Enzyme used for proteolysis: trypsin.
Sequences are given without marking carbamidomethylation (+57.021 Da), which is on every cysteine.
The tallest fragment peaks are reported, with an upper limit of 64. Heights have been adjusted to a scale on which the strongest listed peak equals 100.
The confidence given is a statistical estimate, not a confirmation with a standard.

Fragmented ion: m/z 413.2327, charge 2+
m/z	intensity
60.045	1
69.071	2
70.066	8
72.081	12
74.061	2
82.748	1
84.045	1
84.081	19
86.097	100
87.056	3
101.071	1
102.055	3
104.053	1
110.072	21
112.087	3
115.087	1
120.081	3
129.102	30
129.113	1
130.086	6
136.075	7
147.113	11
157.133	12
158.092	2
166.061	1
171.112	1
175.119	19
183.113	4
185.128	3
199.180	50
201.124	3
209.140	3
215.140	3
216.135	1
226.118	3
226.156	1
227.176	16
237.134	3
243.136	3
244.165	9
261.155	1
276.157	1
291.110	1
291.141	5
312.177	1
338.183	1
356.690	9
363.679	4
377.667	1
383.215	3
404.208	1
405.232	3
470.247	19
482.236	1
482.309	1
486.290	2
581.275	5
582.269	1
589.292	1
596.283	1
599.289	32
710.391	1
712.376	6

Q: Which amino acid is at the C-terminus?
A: It is arginine (R).

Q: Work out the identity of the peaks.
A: 60.045 (immonium S); 84.045 (immonium E-H2O); 86.097 (immonium L/I); 102.055 (immonium E); 110.072 (immonium H); 112.087 (immonium R-NH3); 129.113 (immonium R); 158.092 (y1-NH3); 175.119 (y1); 199.180 (a2); 215.140 (int. LE-CO); 227.176 (b2); 243.136 (int. LE); 291.141 (y5-H2O(2+)); 312.177 (y2); 356.690 (y6(2+)); 470.247 (y4); 581.275 (y5-H2O); 599.289 (y5); 712.376 (y6)

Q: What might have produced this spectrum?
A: LLEASHR, 0.90

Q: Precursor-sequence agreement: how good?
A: A theoretical m/z of 413.2325 puts the error at +0.5 ppm.

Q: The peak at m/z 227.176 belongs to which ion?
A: Assignment for m/z 227.176: b2, i.e. the first 2 residues (LL), charge 1+.